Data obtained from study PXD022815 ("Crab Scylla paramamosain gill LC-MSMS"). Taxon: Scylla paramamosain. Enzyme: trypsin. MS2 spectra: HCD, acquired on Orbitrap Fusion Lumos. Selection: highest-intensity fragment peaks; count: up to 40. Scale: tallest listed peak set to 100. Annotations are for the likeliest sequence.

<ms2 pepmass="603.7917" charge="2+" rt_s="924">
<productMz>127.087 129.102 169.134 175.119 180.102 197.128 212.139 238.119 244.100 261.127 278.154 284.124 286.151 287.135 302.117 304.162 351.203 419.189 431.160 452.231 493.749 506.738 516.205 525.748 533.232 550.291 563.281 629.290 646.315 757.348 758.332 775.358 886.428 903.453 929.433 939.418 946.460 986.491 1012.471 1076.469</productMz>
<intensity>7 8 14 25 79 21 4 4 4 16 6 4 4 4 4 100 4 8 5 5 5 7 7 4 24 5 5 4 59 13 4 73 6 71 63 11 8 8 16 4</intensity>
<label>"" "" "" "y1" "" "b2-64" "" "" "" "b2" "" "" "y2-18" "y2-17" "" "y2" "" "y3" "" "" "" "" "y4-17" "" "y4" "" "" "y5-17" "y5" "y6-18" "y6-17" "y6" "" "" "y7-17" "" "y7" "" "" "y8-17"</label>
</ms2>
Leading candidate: LM(ox)K(carb)ELNDER
Match confidence: 0.50
Alternative assignments: (carb)-LM(ox)KELNDER - 0.40
Too few site-determining ions to place the modification firmly.
Observed mass: 1205.569 Da